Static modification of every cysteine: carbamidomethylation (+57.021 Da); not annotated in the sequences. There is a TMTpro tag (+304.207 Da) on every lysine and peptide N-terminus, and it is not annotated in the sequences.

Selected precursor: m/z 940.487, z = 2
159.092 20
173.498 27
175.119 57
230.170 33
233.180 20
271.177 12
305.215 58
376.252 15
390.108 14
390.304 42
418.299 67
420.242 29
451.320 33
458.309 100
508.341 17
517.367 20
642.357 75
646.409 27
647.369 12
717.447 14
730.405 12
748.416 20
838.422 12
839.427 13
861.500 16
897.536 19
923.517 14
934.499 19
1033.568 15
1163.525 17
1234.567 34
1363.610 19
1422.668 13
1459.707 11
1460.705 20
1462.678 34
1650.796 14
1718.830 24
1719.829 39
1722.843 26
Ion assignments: 175.119 (y1) | 458.309 (y4) | 1163.525 (y10) | 1234.567 (y11) | 1363.610 (y12) | 1462.678 (y13) | 418.299 (b1) | 517.367 (b2) | 646.409 (b3) | 717.447 (b4) | 934.499 (b6) | 1033.568 (b7) | 1422.668 (b10) | 271.177 (y2-NH3) | 390.304 (a1) | 390.108 (int(CND)) | 305.215 (tag ion)
Shortlist:
1. IVEAGCVCNDAVIR | 0.99
PTMs: only the fixed ones
Calculated monoisotopic mass: 1878.9616 Da
Explained intensity: 52%
Cleavages seen: 8 of 13
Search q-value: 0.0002
Protein: Calcium-transporting ATPase type 2C member 1 (Atp2c1, Q64566)
Organism: Rattus norvegicus
Measured neutral mass: 1878.959 Da
Residues whose order the peaks leave open: G5-C6, C8-D10, A11-I13

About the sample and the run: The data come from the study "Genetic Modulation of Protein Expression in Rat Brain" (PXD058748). Sampled organism(s): Rattus norvegicus. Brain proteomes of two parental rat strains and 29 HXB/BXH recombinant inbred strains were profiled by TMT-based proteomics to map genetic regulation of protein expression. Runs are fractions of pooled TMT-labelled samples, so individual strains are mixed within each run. Digestion of the proteins employed trypsin. MS2 spectra: HCD, acquired on Orbitrap Fusion.